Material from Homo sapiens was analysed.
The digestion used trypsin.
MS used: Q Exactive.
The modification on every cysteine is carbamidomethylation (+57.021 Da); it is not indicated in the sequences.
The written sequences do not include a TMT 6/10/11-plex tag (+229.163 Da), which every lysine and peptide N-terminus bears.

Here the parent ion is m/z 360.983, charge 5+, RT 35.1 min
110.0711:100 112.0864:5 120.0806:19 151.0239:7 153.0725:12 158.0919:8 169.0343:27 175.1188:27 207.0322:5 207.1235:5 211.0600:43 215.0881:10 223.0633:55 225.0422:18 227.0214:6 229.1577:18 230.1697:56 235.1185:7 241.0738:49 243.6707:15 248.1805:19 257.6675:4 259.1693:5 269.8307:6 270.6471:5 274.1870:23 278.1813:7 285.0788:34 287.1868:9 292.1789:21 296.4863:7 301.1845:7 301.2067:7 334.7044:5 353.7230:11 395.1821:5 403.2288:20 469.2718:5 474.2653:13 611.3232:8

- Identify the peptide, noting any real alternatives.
  ARGS(ph)PHFQHAEVR, secure

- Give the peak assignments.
  immonium H = 110.0711, tag ion = 230.1697, y1 = 175.1188, y2 = 274.1870, b4-H3PO4++ = 292.1789, y3 = 403.2288, immonium F = 120.0806, b2++ = 229.1577, y4 = 474.2653, y1-NH3 = 158.0919, y5 = 611.3232, b1 = 301.2067, immonium R-NH3 = 112.0864, b3++ = 257.6675

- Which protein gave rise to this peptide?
  Angiomotin-like protein 2 (AMOTL2, Q9Y2J4), residues 233 to 245.

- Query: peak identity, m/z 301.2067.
  The m/z 301.2067 peak is b1, meaning the first residue (A), charge 1+.